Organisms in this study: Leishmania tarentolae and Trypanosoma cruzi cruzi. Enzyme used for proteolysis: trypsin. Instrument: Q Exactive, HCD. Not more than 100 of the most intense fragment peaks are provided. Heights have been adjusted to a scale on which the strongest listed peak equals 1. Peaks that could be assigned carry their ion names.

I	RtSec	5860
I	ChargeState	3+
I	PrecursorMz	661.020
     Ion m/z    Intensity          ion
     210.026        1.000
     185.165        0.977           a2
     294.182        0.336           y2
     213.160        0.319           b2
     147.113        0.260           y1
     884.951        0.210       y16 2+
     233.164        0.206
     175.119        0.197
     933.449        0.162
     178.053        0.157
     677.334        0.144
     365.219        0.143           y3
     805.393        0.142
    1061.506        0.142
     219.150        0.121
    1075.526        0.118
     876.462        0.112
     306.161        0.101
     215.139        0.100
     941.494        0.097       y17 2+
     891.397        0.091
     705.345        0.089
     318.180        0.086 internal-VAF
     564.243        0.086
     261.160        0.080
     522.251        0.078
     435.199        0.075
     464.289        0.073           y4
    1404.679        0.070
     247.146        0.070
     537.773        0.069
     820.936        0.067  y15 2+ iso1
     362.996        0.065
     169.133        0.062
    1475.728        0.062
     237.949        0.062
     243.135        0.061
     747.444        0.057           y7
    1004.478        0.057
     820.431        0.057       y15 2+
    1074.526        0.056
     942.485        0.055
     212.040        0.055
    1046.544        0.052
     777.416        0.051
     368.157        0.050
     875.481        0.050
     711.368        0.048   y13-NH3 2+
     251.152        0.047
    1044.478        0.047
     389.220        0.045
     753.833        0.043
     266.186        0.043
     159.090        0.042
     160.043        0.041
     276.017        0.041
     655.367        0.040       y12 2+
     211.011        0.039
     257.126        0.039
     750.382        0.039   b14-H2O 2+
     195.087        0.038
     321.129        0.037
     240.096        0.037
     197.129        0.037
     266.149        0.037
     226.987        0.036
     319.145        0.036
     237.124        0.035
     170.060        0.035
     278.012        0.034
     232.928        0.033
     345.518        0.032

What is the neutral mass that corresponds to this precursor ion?
It comes to 1980.038 Da, via (m/z − 1.00728) × 3.

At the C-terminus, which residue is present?
Lysine, K.

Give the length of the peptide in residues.
18 residues in total.

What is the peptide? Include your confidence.
VLENSEGFRTTPSVVAFK
Est. probability: 0.99

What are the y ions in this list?
y1, y2, y3, y4, y7, y12, y15, y16 and y17.

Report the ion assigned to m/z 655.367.
Assignment for m/z 655.367: y12 2+, i.e. the last 12 residues (GFRTTPSVVAFK), charge 2+.

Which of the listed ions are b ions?
b2.